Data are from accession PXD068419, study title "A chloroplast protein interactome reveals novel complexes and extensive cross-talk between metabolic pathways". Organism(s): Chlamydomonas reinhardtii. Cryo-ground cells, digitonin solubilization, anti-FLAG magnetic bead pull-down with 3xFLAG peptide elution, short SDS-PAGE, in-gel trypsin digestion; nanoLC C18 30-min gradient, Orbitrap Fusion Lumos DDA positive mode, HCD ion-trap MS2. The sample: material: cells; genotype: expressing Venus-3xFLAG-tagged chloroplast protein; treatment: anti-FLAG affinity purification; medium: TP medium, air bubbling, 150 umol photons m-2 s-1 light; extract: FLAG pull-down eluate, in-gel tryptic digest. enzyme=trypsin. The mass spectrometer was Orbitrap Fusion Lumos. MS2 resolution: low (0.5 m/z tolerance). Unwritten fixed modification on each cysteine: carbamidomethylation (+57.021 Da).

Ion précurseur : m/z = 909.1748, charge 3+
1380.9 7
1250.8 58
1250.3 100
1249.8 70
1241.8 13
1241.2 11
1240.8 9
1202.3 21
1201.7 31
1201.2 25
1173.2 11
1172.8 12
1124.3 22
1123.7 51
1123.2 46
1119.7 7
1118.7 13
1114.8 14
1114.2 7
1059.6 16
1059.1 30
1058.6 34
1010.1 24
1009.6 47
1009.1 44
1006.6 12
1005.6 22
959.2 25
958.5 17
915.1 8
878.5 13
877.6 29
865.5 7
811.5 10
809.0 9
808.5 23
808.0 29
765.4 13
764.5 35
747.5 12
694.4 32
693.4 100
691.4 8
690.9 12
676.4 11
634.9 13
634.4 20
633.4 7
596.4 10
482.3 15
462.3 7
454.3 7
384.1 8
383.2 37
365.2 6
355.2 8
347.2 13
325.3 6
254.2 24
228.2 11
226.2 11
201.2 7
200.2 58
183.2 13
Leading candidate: NLPGVEVTSVDRLNLLQLAPGGHLGR
Conf.: very high
Modifications: none
Calculated mass: 2724.5035 Da
Bonds covered: 17 of 25
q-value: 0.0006
From protein: Large ribosomal subunit protein uL4 C-terminal domain-containing protein (CHLRE_09g397697v5, A8J0I0)
Position in protein: 223-248
Taxon: Chlamydomonas reinhardtii
Observed mass: 2724.503 Da
Order not fixed by the main ion series: N1-L2, V5-E6, V10-D11, N14-L15, H23-R26
Peaks accounted for: 482.3 (y4); 596.4 (y6); 693.4 (y7); 347.2 (y7++); 764.5 (y8); 877.6 (y9); 1005.6 (y10); 1118.7 (y11); 808.0 (y15++); 915.1 (y17++); 958.5 (y18++); 1009.1 (y19++); 1058.6 (y20++); 1172.8 (y22++); 1201.2 (y23++); 1249.8 (y24++); 228.2 (b2); 325.3 (b3); 634.4 (b12++); 1380.9 (b13); 690.9 (b13++); 676.4 (y7-NH3); 747.5 (y8-NH3); 1240.8 (y24-H2O++); 365.2 (b4-NH3); 200.2 (a2); 694.4 (y7 13C); 765.4 (y8 13C); 878.5 (y9 13C); 1006.6 (y10 13C); 1119.7 (y11 13C)